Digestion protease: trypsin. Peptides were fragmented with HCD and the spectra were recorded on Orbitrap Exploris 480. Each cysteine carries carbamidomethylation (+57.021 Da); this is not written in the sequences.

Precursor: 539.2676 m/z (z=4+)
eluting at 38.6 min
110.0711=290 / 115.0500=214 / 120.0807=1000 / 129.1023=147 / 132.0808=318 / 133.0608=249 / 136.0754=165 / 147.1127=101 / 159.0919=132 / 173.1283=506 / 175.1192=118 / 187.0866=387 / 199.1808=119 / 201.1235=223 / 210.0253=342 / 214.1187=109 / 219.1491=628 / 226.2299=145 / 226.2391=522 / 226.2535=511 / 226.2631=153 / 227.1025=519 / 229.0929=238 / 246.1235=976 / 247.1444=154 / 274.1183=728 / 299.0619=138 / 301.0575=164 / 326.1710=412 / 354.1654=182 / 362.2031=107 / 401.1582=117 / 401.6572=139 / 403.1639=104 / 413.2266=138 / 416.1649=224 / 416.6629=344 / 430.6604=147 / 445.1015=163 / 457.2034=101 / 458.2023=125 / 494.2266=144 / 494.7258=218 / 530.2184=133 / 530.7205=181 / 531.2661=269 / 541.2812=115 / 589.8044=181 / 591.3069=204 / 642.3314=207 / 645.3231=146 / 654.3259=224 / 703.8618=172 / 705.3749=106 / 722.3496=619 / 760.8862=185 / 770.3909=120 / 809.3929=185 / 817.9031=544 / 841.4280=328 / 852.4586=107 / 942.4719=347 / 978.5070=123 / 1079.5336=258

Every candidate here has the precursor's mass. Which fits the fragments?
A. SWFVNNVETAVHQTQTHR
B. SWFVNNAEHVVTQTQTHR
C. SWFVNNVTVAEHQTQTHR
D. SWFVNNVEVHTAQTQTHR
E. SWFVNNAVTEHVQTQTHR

Pick D, SWFVNNVEVHTAQTQTHR. Count the b and y ions that match: 11 for A, 9 for B, 10 for C, 14 for D and 9 for E.

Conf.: 99%
Peak assignments: imm H = 110.0711, imm F = 120.0807, imm W = 159.0919, y1 = 175.1192, a2 = 246.1235, b2 = 274.1183, y3 = 413.2266, int. NNVE = 457.2034, y9-H2O(2+) = 531.2661, y4 = 541.2812, y10(2+) = 589.8044, y5 = 642.3314, y11-H2O(2+) = 645.3231, y11(2+) = 654.3259, y12(2+) = 703.8618, y13(2+) = 760.8862, y6 = 770.3909, y14-NH3(2+) = 809.3929, y14(2+) = 817.9031, y7 = 841.4280, y8 = 942.4719, y9 = 1079.5336